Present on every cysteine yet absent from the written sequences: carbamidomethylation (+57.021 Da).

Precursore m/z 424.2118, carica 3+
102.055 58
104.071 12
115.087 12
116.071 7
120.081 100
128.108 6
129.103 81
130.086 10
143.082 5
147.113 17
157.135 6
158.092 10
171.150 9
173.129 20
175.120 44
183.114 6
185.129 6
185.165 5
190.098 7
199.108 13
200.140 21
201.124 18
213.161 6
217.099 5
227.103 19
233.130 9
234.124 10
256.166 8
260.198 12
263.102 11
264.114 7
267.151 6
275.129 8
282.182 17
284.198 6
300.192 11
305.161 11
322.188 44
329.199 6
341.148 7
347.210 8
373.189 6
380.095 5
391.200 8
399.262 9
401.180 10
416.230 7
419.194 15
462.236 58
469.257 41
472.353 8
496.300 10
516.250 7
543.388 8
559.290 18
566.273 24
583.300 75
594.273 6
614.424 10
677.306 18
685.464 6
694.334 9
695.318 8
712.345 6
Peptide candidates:
1. AKFDPENFFR (secure)
PTMs: none | Calculated mass: 1269.6142 Da | Precursor error: -0.5 ppm | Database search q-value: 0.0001 | Stretches of unproven order: A1-K2
Annotated peaks:
- 120.081: F immonium
- 583.300: y4
- 102.055: E immonium
- 462.236: b4
- 175.120: y1
- 322.188: y2
- 469.257: y3
- 566.273: y4-NH3
- 200.140: b2
- 227.103: internal PE
- 559.290: b5
- 199.108: internal PE-CO
- 263.102: internal FD
- 305.161: y2-NH3
- 158.092: y1-NH3
- 694.334: y5-H2O
- 391.200: internal KFD
- 695.318: y5-NH3
- 347.210: b3
- 341.148: internal PEN
- 183.114: b2-NH3
- 329.199: b3-H2O
- 712.345: y5

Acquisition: Protease used: trypsin. Note that the data were acquired on Q Exactive with HCD fragmentation.